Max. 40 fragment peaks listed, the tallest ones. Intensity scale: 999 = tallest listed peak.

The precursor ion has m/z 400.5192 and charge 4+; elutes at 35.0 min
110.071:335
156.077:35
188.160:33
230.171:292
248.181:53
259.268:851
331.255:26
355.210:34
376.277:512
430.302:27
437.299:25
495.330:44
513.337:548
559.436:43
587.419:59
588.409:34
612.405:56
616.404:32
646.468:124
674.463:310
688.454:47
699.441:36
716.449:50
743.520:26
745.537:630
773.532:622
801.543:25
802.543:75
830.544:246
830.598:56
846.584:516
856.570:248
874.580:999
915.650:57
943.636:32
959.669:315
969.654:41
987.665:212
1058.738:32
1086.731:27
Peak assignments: 376.28 [y_1]; 513.34 [y_2]; 612.41 [y_3]; 674.46 [b_2]; 773.53 [b_3]; 874.58 [b_4]; 987.67 [b_5]; 1086.73 [b_6]; 495.33 [y_2-H2O]; 856.57 [b_4-H2O]; 969.65 [b_5-H2O]; 559.44 [a_1]; 646.47 [a_2]; 745.54 [a_3]; 846.58 [a_4]; 959.67 [a_5]; 1058.74 [a_6]; 110.07 [imm. H]; 230.17 [intact tag]
Top hit: (tmt)-K(tmt)SVTLVHK(tmt) (confident, 99%)
Mods: a TMT 6/10/11-plex tag on the N-terminus, a TMT 6/10/11-plex tag on K1 and a TMT 6/10/11-plex tag on K8 | Formula: C65[13C]12H134N15[15N]3O17 | Intensity explained: 76% | Cleavages seen: 6 of 7 | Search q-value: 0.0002 | Source protein: Isocitrate dehydrogenase [NADP] (icd, P39126) | Neutral mass: 1598.048 Da

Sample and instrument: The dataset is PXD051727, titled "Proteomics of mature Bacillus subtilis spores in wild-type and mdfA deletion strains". Organism: Bacillus subtilis PY79. The sample: strain: PY79; material: mature spores; extract: high pH reversed-phase peptide fraction; fraction: 8. The enzyme used for digestion was trypsin. Data acquired on Orbitrap Fusion.